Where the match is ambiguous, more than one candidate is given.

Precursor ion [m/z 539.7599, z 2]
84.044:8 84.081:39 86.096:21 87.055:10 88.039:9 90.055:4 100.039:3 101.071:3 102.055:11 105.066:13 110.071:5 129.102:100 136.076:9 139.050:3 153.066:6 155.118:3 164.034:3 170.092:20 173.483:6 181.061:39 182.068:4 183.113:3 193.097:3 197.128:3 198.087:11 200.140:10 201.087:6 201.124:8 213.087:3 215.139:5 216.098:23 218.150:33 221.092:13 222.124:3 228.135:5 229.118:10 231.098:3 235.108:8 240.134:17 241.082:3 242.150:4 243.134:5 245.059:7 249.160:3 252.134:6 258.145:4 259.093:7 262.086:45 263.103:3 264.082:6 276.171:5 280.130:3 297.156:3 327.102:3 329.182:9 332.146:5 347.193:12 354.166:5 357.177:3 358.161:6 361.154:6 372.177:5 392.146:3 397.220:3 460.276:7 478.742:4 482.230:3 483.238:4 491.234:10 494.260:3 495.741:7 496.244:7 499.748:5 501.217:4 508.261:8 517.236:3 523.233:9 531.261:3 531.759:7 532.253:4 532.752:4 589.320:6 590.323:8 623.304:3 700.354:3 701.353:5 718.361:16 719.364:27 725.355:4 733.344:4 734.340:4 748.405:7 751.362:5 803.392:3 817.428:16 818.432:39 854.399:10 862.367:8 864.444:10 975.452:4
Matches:
* NM[Oxidation]VEELEKA 0.99
Share of listed intensity explained: 33%
Cleavages seen: 7 of 8
Protein's organism: Homo sapiens
Observed mass: 1077.505 Da
Order taken from the database: N1-M2
Peak annotations: 90.06 = y1, 218.15 = y2, 347.19 = y3, 460.28 = y4, 589.32 = y5, 718.36 = y6, 817.43 = y7, 262.09 = b2, 361.15 = b3, 200.14 = y2-H2O, 201.12 = y2-NH3, 329.18 = y3-H2O, 700.35 = y6-H2O, 198.09 = b2-CH4SO, 245.06 = b2-NH3, 297.16 = b3-CH4SO, 87.06 = a1, 354.17 = internal EEL-H2O, 358.16 = internal VEE, 372.18 = internal EEL, 501.22 = internal EELE, 84.04 = imm(E-H2O), 84.08 = imm(K-NH3), 86.10 = imm(L/I), 102.06 = imm(E)
Looks chimeric with: SQIQEFKEA, charge 2, m/z 540.27; its peaks: 216.10 = b2, 494.26 = y4, 623.30 = y5, 751.36 = y6, 864.44 = y7

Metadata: Sample: Homo sapiens. Sample conditions: run type: fraction series; strain: SK-N-MC expressing HLA-A*02:01; material: cells; health: Ewing sarcoma; treatment: interferon gamma; dose: 100 IU/mL; time: 24 h; extract: HLA class I peptides (bb7.2 immunoprecipitation); fraction: 1. Sample preparation did not include digestion with a protease. Instrument: Orbitrap Fusion, HCD.